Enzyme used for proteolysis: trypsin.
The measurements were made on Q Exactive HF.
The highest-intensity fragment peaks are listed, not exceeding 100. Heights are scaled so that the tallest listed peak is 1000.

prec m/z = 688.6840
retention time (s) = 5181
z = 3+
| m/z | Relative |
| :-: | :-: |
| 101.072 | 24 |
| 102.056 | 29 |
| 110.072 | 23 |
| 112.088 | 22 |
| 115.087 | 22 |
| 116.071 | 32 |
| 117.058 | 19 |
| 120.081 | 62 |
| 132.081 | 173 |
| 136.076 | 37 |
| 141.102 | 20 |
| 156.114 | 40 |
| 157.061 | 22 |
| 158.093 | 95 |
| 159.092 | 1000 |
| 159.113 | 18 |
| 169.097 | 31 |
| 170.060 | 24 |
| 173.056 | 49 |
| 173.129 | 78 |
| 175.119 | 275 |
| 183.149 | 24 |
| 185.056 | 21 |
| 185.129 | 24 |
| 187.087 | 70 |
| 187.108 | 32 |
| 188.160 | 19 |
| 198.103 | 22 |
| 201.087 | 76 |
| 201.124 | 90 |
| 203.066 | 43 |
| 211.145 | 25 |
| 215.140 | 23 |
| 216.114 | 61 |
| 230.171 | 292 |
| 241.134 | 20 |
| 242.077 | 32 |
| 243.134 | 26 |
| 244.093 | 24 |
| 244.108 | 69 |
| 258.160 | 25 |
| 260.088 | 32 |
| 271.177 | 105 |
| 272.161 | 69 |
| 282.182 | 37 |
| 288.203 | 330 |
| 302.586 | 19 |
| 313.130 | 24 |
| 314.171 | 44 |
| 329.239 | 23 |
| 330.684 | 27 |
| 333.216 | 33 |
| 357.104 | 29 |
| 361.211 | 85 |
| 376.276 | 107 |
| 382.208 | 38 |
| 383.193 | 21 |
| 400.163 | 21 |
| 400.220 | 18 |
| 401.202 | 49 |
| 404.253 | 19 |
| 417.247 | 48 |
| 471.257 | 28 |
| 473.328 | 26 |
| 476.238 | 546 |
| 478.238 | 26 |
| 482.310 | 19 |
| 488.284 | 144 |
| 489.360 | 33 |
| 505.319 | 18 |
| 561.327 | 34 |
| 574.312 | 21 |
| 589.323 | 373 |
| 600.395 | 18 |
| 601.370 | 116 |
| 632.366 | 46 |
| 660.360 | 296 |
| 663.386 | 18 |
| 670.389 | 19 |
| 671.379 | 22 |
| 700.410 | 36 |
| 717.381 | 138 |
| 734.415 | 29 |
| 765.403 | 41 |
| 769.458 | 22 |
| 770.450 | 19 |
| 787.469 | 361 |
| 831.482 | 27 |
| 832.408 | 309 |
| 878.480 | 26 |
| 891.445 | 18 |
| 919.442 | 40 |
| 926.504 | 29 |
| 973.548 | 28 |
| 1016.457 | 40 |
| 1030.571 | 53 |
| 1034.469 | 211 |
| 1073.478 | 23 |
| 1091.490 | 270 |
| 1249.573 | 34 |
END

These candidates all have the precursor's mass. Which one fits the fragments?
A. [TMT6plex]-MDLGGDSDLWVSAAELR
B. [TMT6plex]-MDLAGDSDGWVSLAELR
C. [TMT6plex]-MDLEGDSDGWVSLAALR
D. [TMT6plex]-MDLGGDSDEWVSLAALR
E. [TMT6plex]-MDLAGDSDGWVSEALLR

Answer: B
Matched b and y ions: 7 for A, 17 for B, 5 for C, 5 for D and 15 for E.

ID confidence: confident, 99%
Labelled peaks: 175.119: y1, 288.203: y2, 417.247: y3, 488.284: y4, 601.370: y5, 787.469: y7, 973.548: y8, 1030.571: y9, 361.211: b1, 476.238: b2, 589.323: b3, 660.360: b4, 717.381: b5, 832.408: b6, 919.442: b7, 1034.469: b8, 1091.490: b9, 158.093: y1-NH3, 271.177: y2-NH3, 400.220: y3-NH3, 471.257: y4-NH3, 670.389: y6-H2O, 671.379: y6-NH3, 769.458: y7-H2O, 1016.457: b8-H2O, 1073.478: b9-H2O, 333.216: a1, 561.327: a3, 632.366: a4, 891.445: a7, 159.113: int(VS-CO), 169.097: int(VS-H2O), 173.056: int(GD), 173.129: int(SL-CO), 185.056: int(DS-H2O), 185.129: int(LA), 187.108: int(VS), 201.087: int(AE), 201.124: int(SL), 203.066: int(DS), 215.140: int(EL-CO), 216.114: int(GW-CO), 242.077: int(GDS-H2O), 243.134: int(EL), 244.093: int(AGD), 244.108: int(GW), 260.088: int(GDS), 272.161: int(SLA), 314.171: int(LAE), 401.202: int(SLAE), 102.056: immonium E, 112.088: immonium R-NH3, 159.092: immonium W, 230.171: whole tag
Likely interfering peptide: [TMT6plex]-VYEGSILEADC[Carbamidomethyl]DILIPAASEK[TMT6plex]/4 at m/z 688.62, with 376.276: y1, 505.319: y2, 663.386: y4, 765.403: b5, 831.482: y6, 878.480: b6